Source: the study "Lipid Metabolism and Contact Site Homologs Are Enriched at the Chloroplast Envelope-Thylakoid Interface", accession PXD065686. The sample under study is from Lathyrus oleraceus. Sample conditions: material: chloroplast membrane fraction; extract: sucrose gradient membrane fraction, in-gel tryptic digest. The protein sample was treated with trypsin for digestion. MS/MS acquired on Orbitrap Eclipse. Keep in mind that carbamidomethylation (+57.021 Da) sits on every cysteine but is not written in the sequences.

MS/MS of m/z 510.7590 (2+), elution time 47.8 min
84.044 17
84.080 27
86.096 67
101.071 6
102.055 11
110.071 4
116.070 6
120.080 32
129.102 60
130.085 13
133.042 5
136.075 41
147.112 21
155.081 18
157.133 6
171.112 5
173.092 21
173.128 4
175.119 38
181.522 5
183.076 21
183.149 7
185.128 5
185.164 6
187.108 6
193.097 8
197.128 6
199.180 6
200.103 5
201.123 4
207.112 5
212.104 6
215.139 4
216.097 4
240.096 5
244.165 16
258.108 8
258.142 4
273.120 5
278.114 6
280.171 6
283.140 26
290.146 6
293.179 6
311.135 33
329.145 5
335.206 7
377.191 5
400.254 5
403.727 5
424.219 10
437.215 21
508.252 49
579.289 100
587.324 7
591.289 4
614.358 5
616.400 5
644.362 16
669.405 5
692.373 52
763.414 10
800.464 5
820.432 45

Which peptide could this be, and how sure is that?
EAGALAAFDR - almost certain

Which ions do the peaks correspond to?
84.044 Imm-E-H2O, 86.096 Imm-L/I, 102.055 a1, 120.080 Imm-F, 157.133 int(AL-CO), 173.092 a2, 175.119 y1, 183.076 b2-H2O, 185.128 int(AL), 200.103 int(AGA), 240.096 b3-H2O, 258.108 b3, 273.120 y2-NH3, 290.146 y2, 311.135 b4-H2O, 329.145 b4, 424.219 b5-H2O, 437.215 y3, 508.252 y4, 579.289 y5, 692.373 y6, 763.414 y7, 820.432 y8

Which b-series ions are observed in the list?
b3 and b4.

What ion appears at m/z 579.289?
That's y5 at m/z 579.289, in other words the last 5 residues (AAFDR), charge 1+.

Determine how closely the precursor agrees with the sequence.
We calculate m/z 510.7591, so the error is -0.2 ppm.